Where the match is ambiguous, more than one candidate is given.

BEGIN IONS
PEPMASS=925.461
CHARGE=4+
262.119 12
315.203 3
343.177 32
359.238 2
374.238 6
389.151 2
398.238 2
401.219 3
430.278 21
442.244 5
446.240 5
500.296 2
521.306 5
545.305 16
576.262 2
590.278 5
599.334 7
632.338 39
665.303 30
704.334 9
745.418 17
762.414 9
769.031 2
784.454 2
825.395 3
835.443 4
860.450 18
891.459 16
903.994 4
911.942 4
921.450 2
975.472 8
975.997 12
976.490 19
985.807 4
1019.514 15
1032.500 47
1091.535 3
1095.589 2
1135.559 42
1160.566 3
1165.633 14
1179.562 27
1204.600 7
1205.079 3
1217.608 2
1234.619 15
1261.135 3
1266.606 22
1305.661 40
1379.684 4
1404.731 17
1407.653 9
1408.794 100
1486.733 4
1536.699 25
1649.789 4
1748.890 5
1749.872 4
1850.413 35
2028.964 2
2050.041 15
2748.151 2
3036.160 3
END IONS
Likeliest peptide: IDRLTYEQC(+57.02)LDELVKEGEKLSFGDDLSDAALR - confident
Mods: carbamidomethylation on C9 | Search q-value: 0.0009 | Residues whose order the peaks leave open: I1-Y6, L10-D11, E16-K19, S21-F22, A30-R32
Labelled peaks:
* 359.238 = y3
* 389.151 = C(+57.02)LD internal
* 430.278 = y4
* 446.240 = b7^2
* 545.305 = y5
* 590.278 = b9^2
* 632.338 = y6
* 704.334 = b11^2
* 745.418 = y7
* 762.414 = b6
* 825.395 = b13^2
* 860.450 = y8
* 891.459 = b7
* 911.942 = y17^2
* 975.472 = y9
* 975.997 = y18^2
* 1019.514 = b8
* 1032.500 = y10
* 1160.566 = b19^2
* 1179.562 = b9
* 1266.606 = y12
* 1379.684 = y13
* 1407.653 = b11
* 1536.699 = b12
* 1649.789 = b13
* 2050.041 = y19

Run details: organism=Nitrososphaera viennensis EN76. Sample conditions: strain: EN76; material: cells; treatment: copper limitation (TETA chelator); time: 13 days; extract: TRIzol protein extract. Proteins were proteolysed with trypsin. Acquisition was done on Q Exactive Plus. Where isotope peaks gave a fragment's charge, it was converted to its singly charged m/z.